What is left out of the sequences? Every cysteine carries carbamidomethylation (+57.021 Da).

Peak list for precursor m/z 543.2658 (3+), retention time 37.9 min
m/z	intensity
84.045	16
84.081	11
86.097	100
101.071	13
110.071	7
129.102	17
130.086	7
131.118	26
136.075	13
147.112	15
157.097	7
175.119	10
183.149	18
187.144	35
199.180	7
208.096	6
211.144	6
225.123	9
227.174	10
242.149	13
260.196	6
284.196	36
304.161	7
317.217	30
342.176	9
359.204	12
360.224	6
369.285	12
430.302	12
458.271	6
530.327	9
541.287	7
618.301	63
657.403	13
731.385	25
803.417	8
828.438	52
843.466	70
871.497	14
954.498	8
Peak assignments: 147.112 -> y1; 541.287 -> y4; 803.417 -> y6; 242.149 -> b2; 129.102 -> y1-H2O; 130.086 -> y1-NH3; 225.123 -> b2-NH3; 84.045 -> imm E-H2O; 84.081 -> imm K-NH3; 86.097 -> imm L/I; 101.071 -> imm Q; 110.071 -> imm H; 136.075 -> imm Y
Ranking:
1. LQQNDPEYVHAWK [90%]
Elemental formula: C74H106N20O22; Calculated mass: 1626.7791 Da; Mass error: -2.1 ppm; Bond coverage: 4 of 12; From protein: arginine--tRNA ligase (A0A3Q0KM63); Species: Schistosoma mansoni; Neutral mass: 1626.776 Da
Likely co-fragmented peptide: VGTPICVPSR (2+), giving 157.097 -> b2; 175.119 -> y1; 359.204 -> y3; 458.271 -> y4; 618.301 -> y5; 731.385 -> y6; 828.438 -> y7

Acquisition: Organism of origin: Schistosoma mansoni. The sample: material: esophageal fragment of adult worm; time: adult, 45 days after mouse infection. Digestion enzyme: trypsin. Instrument of acquisition: Q Exactive HF.